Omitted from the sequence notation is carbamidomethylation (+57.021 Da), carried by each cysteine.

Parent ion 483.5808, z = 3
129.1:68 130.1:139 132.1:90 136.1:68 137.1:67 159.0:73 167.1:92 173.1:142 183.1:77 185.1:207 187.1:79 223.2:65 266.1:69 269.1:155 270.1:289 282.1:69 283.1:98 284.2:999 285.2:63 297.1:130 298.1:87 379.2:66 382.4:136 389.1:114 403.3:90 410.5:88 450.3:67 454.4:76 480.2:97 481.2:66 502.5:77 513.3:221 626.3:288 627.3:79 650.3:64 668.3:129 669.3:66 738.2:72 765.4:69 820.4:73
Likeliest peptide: QWLNSGHINDVR[+10.0083]
Conf.: 0.99
Share of listed intensity explained: 53%
Backbone bonds with an ion: 7 of 11
Source protein: Protein phosphatase 1 regulatory subunit 12A (PPP1R12A, O14974)
Species: Homo sapiens
Residues the ladder does not order: Q1-N4, N9-D10
Ion assignments:
284.2  y2
626.3  y5
513.3  y4
185.1  y1
382.4  y6++
297.1  b2-H2O
668.3  b6-H2O
167.1  y1-H2O
403.3  b7-H2O++
627.3  y5 isotope
454.4  y8++
820.4  y7
159.0  W immonium
266.1  y2-H2O

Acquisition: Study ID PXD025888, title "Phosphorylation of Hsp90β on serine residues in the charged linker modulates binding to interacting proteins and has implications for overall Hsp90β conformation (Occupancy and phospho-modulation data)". Species of origin: Homo sapiens. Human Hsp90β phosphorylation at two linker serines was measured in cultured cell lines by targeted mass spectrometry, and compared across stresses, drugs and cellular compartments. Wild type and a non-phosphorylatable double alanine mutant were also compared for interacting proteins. The instrument was Orbitrap Fusion. Fragments were measured at unit resolution, so match them within 0.5 m/z.